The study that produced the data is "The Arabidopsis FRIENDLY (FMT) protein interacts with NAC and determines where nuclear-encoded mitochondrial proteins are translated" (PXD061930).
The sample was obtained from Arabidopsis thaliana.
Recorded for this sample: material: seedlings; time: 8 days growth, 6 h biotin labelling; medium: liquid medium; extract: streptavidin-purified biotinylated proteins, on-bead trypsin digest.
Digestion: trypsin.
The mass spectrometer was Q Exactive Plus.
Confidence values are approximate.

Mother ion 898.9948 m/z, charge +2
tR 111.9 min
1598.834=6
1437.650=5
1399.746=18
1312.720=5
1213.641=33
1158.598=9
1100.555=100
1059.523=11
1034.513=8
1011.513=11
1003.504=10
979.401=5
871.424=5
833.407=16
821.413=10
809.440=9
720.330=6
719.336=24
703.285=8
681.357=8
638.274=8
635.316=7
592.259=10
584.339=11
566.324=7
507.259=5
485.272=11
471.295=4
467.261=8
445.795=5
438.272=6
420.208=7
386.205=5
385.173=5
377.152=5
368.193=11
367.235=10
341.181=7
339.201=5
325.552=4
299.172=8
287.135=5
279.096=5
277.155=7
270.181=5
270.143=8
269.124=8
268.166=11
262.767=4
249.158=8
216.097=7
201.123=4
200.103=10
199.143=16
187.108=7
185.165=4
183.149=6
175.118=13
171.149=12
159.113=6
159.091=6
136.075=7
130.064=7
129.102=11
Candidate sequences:
1. VVAQSVLPGILQGDKSDA | secure
PTMs: none
Precursor mass error: +3.9 ppm
Share of listed intensity explained: 57%
Cleavages seen: 10 of 17
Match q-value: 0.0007
Precursor neutral mass: 1795.975 Da
Cleavage: one end was not made by the enzyme
Order taken from the database: G9-I10, L11-Q12, G13-D14, K15-A18
Assignments: 159.113 is internal SV-CO, 171.149 is a2, 187.108 is internal SV, 199.143 is b2, 200.103 is internal AQ, 216.097 is internal QS, 268.166 is internal LPG, 269.124 is internal AQS-H2O, 270.181 is b3, 287.135 is internal AQS, 299.172 is internal VAQ, 367.235 is internal VLPG, 386.205 is internal VAQS, 420.208 is y4, 467.261 is b5-H2O, 485.272 is b5, 566.324 is b6-H2O, 584.339 is b6, 592.259 is y6, 703.285 is y7-NH3, 833.407 is y8, 1003.504 is y10, 1100.555 is y11, 1213.641 is y12, 1312.720 is y13, 1399.746 is y14, 1598.834 is y16